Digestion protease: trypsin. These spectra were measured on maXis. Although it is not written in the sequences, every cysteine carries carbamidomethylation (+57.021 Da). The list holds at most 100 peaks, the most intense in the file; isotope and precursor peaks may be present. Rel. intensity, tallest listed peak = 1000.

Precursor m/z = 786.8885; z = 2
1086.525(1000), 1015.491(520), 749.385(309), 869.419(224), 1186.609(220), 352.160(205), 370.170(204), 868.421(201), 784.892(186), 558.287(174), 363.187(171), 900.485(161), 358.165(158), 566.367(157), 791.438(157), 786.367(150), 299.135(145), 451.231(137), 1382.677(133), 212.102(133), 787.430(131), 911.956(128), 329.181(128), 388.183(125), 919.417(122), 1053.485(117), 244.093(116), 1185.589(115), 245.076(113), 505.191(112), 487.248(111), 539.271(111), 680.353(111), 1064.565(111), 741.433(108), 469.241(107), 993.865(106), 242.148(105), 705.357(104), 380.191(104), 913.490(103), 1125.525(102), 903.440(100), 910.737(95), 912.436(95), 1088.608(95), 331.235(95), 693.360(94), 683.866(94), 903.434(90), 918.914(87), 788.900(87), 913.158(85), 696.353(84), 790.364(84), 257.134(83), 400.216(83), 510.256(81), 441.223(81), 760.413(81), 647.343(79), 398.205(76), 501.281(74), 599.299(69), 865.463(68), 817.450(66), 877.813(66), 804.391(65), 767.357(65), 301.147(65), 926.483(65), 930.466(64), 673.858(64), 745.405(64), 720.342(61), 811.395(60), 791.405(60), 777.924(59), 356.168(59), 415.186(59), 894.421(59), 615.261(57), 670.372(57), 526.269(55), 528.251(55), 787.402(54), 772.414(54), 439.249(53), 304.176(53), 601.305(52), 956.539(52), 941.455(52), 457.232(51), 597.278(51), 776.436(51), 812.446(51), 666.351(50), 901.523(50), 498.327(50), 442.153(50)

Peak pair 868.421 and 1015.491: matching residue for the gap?
The residue mass of phenylalanine (F) is 147.068, which matches the gap of 147.070.

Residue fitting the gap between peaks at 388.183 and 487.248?
The peaks are 99.065 apart, matching valine (V) with residue mass 99.068.

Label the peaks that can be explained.
363.187 -> y3, 510.256 -> y4, 680.353 -> y6, 811.395 -> y7, 868.421 -> y8, 1015.491 -> y9, 1086.525 -> y10, 1185.589 -> y11, 388.183 -> b5, 487.248 -> b6, 558.287 -> b7, 705.357 -> b8, 212.102 -> b3-H2O, 299.135 -> b4-H2O, 370.170 -> b5-H2O, 469.241 -> b6-H2O, 242.148 -> internal AVA, 329.181 -> internal ASAV

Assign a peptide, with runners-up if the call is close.
1) ASASAVAFGMGLFSEK, 0.99

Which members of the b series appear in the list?
b5, b6, b7 and b8.

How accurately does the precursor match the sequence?
Theory gives m/z 786.8900; the error is then -1.9 ppm.

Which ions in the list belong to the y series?
y3, y4, y6, y7, y8, y9, y10 and y11.